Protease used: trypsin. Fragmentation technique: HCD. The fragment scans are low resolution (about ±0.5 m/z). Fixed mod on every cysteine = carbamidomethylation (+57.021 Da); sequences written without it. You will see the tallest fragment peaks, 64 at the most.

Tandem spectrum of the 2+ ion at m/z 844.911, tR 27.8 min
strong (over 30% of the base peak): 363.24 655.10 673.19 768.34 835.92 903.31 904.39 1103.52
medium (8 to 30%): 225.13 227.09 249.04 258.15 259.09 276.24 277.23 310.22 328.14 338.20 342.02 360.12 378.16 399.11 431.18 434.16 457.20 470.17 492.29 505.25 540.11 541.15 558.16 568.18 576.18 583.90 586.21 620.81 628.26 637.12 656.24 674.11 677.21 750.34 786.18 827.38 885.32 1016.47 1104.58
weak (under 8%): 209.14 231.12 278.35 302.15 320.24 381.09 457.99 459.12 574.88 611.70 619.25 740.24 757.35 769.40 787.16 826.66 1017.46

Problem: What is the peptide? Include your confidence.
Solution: {"EFTAHSIPETAAASEK": "99%"}

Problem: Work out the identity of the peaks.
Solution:
249.04: a2
276.24: y2
360.12: b3-H2O
363.24: y3
378.16: b3
431.18: b4-H2O
434.16: y4
505.25: y5
558.16: a5 or y6-H2O
568.18: b5-H2O
576.18: y6
586.21: b5
620.81: y12 2+
628.26: b12 2+
673.19: b6
674.11: b6 13C
677.21: y7
768.34: b7-H2O
769.40: b7-H2O 13C
786.18: b7
787.16: b7 13C
835.92: p-H2O 2+
903.31: y9
904.39: y9 13C
1016.47: y10
1017.46: y10 13C
1103.52: y11
1104.58: y11 13C

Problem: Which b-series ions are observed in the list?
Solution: b3, b5, b6, b7 and b12.

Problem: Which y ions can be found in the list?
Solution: y2, y3, y4, y5, y6, y7, y9, y10, y11 and y12.

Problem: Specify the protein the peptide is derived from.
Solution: Chromosome-anchoring protein RacA (racA, P45870), residues 153 to 168.